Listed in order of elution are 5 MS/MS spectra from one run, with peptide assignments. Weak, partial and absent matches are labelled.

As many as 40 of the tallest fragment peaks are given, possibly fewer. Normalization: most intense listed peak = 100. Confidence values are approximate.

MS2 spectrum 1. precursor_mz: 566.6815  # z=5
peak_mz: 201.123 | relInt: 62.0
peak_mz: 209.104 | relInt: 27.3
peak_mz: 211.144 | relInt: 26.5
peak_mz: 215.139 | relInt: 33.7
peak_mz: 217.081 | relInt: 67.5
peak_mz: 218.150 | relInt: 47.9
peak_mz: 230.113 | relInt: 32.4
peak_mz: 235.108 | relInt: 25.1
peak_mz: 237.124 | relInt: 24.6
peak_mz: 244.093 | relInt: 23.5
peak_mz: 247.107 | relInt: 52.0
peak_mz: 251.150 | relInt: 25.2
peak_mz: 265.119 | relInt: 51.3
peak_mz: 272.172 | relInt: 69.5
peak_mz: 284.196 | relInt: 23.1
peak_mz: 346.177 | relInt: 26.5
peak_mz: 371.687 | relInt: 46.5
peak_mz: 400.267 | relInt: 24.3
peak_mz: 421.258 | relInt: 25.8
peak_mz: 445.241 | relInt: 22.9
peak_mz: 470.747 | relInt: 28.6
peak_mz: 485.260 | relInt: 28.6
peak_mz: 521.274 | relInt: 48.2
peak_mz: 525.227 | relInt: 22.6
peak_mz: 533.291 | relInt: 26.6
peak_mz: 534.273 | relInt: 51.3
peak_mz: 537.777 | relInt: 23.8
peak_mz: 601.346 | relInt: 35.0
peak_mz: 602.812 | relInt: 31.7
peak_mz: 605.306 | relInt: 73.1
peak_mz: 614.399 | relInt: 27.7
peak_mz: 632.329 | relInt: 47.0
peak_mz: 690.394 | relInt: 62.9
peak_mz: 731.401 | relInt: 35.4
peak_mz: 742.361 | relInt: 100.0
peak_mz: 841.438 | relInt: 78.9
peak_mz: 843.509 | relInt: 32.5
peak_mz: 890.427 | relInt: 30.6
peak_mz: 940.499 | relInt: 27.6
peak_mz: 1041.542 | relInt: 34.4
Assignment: GQPIHHFVGTSTFSEYTVVHAGC(+57.02)VAK
Certainty: 90%
Calculated mass: 2828.3704 Da
Labelled peaks: y2-17 at 201.12, internal HA at 209.10, internal PI at 211.14, internal SE at 217.08, y2 at 218.15, internal FS at 235.11, internal YT-28 at 237.12, internal YT-18 at 247.11, internal IH at 251.15, internal YT at 265.12, y7^2+ at 371.69, y9^2+ at 470.75, internal PIHH at 485.26, y10^2+ at 521.27, b5 at 533.29, y5 at 534.27, b10^2+ at 537.78, y11^2+ at 602.81, y6 at 605.31, internal PIHHF at 632.33, internal PIHHFV at 731.40, y7 at 742.36, y8 at 841.44, y9 at 940.50, y10 at 1041.54

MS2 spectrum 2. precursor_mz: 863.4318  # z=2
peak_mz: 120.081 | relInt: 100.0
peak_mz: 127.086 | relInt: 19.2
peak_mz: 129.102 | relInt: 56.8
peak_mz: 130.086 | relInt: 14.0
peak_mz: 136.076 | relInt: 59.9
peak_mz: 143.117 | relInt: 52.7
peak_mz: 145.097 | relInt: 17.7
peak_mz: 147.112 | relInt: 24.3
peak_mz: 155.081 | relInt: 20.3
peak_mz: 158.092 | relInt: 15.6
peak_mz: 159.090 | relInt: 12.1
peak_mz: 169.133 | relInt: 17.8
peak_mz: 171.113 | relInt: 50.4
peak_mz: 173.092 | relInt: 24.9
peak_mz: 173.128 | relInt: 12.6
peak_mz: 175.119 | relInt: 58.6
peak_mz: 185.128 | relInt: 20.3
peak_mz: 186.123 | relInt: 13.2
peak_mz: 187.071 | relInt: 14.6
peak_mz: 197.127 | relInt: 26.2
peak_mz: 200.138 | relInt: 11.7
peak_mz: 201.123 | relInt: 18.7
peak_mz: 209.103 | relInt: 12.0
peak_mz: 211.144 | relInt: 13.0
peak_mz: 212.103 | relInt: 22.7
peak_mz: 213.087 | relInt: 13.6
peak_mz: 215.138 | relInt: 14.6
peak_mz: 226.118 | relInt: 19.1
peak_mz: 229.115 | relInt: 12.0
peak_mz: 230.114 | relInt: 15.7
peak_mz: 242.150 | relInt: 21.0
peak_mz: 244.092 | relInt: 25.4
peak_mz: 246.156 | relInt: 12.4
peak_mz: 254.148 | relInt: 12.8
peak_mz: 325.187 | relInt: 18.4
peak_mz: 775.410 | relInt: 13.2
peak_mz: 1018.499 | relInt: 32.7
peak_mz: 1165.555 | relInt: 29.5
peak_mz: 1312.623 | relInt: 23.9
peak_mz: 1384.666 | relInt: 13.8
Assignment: GLATAFFNENNTSLAR
Certainty: 99%
Calculated mass: 1724.8482 Da
Labelled peaks: imm F at 120.08, a2 at 143.12, internal AT-28 at 145.10, internal AT-18 at 155.08, y1-17 at 158.09, b2 at 171.11, internal AT at 173.09, internal SL-28 at 173.13, y1 at 175.12, internal LA at 185.13, internal SL at 201.12, b3 at 242.15, internal NE at 244.09, y2 at 246.16, b4-18 at 325.19, y7 at 775.41, y9 at 1018.50, y10 at 1165.56, y11 at 1312.62

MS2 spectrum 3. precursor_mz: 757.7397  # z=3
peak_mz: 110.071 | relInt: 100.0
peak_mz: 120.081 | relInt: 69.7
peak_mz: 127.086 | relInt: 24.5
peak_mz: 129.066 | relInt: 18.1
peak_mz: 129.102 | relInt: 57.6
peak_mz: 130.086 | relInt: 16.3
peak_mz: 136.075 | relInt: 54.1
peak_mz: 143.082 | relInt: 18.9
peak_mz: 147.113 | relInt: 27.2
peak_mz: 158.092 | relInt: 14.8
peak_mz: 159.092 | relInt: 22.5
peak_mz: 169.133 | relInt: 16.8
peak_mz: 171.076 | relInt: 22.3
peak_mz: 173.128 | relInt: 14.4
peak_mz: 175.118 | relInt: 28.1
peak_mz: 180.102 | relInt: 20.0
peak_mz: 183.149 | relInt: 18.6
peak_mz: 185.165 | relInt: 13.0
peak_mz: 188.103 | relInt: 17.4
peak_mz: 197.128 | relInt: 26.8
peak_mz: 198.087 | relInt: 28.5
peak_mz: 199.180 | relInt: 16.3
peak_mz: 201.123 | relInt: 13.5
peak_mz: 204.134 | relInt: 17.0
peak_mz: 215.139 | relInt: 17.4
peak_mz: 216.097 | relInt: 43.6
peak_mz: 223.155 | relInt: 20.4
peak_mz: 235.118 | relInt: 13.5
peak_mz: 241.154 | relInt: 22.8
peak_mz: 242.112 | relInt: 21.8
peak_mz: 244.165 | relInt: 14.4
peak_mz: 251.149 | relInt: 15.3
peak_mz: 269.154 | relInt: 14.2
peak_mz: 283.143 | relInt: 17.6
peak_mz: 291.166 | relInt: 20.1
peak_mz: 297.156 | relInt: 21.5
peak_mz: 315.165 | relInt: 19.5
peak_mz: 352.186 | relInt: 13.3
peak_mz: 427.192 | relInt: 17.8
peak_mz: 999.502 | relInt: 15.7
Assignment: NTVIIM(+15.99)TSNLGAEHLLSGLSGK
Certainty: 60%
Runners-up: something unlisted 40%
Labelled peaks: imm H at 110.07, y1-18 at 129.10, y1-17 at 130.09, y1 at 147.11, a2 at 188.10, b2-18 at 198.09, y2 at 204.13, b2 at 216.10, y3 at 291.17, b3-18 at 297.16, b3 at 315.17

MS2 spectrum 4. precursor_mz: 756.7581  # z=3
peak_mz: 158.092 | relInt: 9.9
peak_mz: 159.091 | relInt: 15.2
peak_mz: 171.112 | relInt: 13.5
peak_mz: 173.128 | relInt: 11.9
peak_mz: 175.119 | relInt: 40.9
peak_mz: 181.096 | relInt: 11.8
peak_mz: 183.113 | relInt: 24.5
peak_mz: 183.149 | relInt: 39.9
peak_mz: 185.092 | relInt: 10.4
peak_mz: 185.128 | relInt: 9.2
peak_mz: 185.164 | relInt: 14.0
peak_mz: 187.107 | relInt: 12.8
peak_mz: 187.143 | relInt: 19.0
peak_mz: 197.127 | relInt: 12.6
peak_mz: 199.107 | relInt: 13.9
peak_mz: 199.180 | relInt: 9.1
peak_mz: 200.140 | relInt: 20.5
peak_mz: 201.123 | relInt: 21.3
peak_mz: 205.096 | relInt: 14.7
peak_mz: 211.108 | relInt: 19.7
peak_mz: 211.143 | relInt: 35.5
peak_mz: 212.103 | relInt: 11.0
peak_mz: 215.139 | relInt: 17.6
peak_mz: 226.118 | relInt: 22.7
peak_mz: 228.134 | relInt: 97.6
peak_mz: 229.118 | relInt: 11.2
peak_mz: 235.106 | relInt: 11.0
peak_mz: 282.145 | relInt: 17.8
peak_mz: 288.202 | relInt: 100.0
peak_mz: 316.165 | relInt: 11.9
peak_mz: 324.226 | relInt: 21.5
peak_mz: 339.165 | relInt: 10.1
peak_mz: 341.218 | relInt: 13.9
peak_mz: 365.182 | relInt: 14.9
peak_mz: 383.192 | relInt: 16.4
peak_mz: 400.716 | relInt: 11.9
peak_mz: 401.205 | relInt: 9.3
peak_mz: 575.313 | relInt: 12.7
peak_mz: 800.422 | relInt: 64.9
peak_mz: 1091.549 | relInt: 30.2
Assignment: LNLPILPTTTIGSFPQTADLR
Certainty: 90%
Calculated mass: 2267.2525 Da
Labelled peaks: y1-17 at 158.09, internal IG at 171.11, y1 at 175.12, internal PT-18 at 181.10, internal LP-28 at 183.15, internal TI-28 at 187.14, internal TI-18 at 197.13, internal PT at 199.11, a2 at 200.14, internal DL-28 at 201.12, b2-17 at 211.11, internal LP at 211.14, internal TI at 215.14, internal PQ at 226.12, b2 at 228.13, internal DL at 229.12, internal SF at 235.11, y2 at 288.20, internal LPI at 324.23, b3 at 341.22, y7^2+ at 400.72, internal PTTT at 401.21, y5 at 575.31, y7 at 800.42, y10 at 1091.55

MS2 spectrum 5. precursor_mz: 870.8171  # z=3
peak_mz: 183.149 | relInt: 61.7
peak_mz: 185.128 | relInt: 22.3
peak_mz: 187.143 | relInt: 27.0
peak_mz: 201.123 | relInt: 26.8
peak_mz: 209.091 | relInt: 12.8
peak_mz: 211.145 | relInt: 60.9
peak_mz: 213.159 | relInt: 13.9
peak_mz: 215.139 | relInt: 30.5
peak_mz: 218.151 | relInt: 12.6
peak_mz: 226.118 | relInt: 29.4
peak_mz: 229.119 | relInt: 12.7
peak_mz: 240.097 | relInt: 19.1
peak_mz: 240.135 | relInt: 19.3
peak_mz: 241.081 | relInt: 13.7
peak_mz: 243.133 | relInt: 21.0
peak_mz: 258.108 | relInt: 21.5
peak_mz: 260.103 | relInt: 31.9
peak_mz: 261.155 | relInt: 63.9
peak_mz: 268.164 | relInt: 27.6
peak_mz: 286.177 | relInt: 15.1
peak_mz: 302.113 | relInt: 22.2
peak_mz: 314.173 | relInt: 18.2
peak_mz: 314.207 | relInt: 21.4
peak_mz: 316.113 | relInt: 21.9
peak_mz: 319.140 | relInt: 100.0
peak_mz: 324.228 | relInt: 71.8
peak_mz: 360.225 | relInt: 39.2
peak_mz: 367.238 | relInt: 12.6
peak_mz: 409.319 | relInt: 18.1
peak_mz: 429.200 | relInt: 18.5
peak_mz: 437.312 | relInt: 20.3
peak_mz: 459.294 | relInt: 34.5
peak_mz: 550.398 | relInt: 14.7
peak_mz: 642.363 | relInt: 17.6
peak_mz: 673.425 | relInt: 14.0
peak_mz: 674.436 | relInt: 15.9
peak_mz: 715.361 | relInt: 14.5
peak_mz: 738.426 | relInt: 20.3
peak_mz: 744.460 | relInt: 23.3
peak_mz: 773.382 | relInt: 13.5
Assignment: NGFPILIIAEDIEQEALATLVVNK
Certainty: 90%
Calculated mass: 2609.4316 Da
Labelled peaks: y2 at 261.16, internal LAT-18 at 268.16, internal LAT at 286.18, b3-17 at 302.11, internal IAE at 314.17, internal TLV at 314.21, internal AED at 316.11, b3 at 319.14, internal PIL at 324.23, y3 at 360.23, internal IAED at 429.20, internal PILI at 437.31, y4 at 459.29, internal PILII at 550.40, b6 at 642.36, y6 at 673.43, b7-17 at 738.43, y7 at 744.46

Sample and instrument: The protease used was trypsin. Fragmentation technique: HCD.